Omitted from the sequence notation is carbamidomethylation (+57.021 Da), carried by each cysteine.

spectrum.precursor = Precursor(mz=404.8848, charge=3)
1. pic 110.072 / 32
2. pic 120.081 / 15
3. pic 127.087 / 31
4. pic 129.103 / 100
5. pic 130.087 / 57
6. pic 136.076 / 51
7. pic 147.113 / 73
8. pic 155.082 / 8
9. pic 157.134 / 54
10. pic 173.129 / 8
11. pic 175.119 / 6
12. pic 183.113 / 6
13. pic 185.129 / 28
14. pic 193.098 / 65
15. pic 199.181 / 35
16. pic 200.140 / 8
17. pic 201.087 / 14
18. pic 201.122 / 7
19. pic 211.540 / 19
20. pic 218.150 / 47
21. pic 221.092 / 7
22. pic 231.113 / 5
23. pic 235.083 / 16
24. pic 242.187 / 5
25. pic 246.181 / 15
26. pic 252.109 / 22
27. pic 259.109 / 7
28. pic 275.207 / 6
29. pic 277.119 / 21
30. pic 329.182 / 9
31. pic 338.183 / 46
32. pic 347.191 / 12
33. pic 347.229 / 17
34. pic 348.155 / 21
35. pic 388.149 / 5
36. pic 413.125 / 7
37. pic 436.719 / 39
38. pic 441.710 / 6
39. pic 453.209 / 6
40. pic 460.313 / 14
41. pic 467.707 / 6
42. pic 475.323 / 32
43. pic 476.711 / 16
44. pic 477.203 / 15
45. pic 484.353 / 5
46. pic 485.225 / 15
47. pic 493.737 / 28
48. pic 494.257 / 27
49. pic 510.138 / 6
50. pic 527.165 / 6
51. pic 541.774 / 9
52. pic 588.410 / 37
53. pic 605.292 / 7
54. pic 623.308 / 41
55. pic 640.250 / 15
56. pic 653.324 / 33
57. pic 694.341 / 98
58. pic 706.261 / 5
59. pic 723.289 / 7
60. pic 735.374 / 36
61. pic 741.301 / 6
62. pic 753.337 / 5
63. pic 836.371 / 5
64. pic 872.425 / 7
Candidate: IINHCDITVK (near certain)
Elemental formula: C52H89N15O16S; Monoisotopic mass: 1211.6332 Da; Precursor error: -0.6 ppm; Taxon: Clostridioides difficile; Observed mass: 1211.633 Da; Order taken from the database: C5-D6
Matched peaks: 110.072 -> immonium H, 129.103 -> y1-H2O, 130.087 -> y1-NH3, 147.113 -> y1, 199.181 -> a2, 246.181 -> y2, 347.229 -> y3, 413.125 -> internal-HCD, 436.719 -> y7(2+), 460.313 -> y4, 485.225 -> y8-NH3(2+), 493.737 -> y8(2+), 527.165 -> internal-NHCD, 541.774 -> y9-NH3(2+), 735.374 -> y6, 753.337 -> b6, 872.425 -> y7

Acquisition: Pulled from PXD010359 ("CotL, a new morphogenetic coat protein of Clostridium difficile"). The sample originates from Clostridioides difficile 630. Sample details: strain: 630; material: spores; extract: total spore proteins, urea 8 M. enzyme=trypsin. Tandem mass spectra were obtained on Q Exactive HF by means of HCD fragmentation.